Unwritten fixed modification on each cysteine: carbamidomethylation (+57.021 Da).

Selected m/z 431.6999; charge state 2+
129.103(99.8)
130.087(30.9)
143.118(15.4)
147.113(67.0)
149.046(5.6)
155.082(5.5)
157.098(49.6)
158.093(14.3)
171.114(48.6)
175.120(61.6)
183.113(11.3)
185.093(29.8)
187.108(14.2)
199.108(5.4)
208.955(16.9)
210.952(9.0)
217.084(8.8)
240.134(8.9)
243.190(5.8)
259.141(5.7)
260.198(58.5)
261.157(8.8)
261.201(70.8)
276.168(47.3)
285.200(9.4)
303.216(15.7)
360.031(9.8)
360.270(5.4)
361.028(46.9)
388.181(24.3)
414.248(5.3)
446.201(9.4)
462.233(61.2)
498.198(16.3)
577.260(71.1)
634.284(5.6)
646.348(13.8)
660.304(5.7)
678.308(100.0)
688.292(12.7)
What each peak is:
- 678.308: y6
- 577.260: y5
- 175.120: y1
- 462.233: y4
- 157.098: a2
- 171.114: int PT-CO
- 276.168: y2
- 185.093: b2
- 388.181: y7++
- 158.093: y1-NH3
- 217.084: int TD
- 660.304: y6-H2O
- 259.141: y2-NH3
- 199.108: int PT
Suggested sequence: SPTDGETR (prob. 0.99)
Modifications: none
Calculated monoisotopic mass: 861.3828 Da
Mass error: +2.8 ppm
Intensity explained: 48%
Bonds covered: 6 of 7
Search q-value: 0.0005
Residues whose order the peaks leave open: G5-E6

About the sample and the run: The biological material was derived from Arabidopsis thaliana. Recorded for this sample: strain: Col-0; genotype: wild type; material: seedlings (cotyledons); treatment: none (no lincomycin); time: 6 days after sowing; extract: soluble protein fraction. Digest: trypsin. The experiment used Q Exactive as its mass spectrometer.